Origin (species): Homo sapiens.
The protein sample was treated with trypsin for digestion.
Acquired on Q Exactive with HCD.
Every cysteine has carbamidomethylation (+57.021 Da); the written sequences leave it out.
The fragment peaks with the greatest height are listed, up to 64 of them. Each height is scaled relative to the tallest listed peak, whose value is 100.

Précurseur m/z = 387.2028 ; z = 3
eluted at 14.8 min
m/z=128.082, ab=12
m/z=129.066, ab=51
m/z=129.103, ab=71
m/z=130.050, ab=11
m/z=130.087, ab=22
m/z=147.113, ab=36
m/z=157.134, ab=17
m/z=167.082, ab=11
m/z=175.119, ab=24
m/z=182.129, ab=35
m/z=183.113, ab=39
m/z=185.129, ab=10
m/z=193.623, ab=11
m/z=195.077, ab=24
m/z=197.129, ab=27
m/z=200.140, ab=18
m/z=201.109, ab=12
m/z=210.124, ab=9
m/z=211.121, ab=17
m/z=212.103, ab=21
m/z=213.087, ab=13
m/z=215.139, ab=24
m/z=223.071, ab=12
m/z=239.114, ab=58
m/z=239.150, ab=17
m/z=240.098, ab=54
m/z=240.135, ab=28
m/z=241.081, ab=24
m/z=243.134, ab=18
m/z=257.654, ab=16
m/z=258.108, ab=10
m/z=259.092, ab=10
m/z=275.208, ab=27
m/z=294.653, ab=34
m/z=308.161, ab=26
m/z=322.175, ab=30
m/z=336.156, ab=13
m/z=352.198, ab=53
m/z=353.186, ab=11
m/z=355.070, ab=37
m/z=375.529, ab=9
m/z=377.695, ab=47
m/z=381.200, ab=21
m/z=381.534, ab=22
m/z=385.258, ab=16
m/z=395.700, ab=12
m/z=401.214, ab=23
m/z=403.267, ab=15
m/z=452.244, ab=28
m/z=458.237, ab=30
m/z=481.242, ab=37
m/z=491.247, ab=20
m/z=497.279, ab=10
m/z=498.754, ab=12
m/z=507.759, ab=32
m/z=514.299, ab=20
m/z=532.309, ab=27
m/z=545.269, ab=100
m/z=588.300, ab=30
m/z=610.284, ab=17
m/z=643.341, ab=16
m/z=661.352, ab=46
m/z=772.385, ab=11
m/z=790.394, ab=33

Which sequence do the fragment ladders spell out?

Given a precursor m/z of 387.2028 and a charge of 3+, the neutral mass equals 1158.587 Da.

In the y series, reading runs from the C-terminus and begins at water plus a proton (19.018):
y1 147.113: +128.095 = K
y2 275.208: +128.095 = K
y3 403.267: +128.059 = Q
y4 532.309: +129.042 = E
y5 661.352: +129.043 = E
y6 790.394: +129.042 = E
End of the y ladder to MH+: 369.20 = a gap that this step does not resolve

Putting the steps together: [369.20]EEEQKK. This is not a full sequence.

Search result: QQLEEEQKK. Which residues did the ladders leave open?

Gap 369.20 -> QQL (369.201)
Peptide mass: 1158.588 Da (calculated).

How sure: 99%
Peak identities: [(129.103, "y(1)-H2O"), (239.114, "b(2)-H2O"), (240.098, "b(2)-NH3"), (352.198, "b(3)-H2O"), (661.352, "y(5)"), (481.242, "b(4)-H2O"), (147.113, "y(1)"), (790.394, "y(6)"), (507.759, "y(8)-NH3++"), (322.175, "y(5)-H2O++"), (452.244, "y(7)++"), (275.208, "y(2)"), (532.309, "y(4)"), (241.081, "internal EE-H2O"), (215.139, "internal LE-CO"), (130.087, "y(1)-NH3"), (381.534, "precursor-H2O+++ isotope"), (381.200, "precursor-H2O+++"), (514.299, "y(4)-H2O"), (243.134, "internal LE"), (610.284, "b(5)-H2O"), (385.258, "y(3)-H2O"), (643.341, "y(5)-H2O"), (257.654, "y(4)-H2O++"), (403.267, "y(3)"), (395.700, "y(6)++"), (772.385, "y(6)-H2O"), (193.623, "y(3)-NH3++"), (353.186, "b(3)-NH3"), (259.092, "internal EE"), (258.108, "internal EQ")]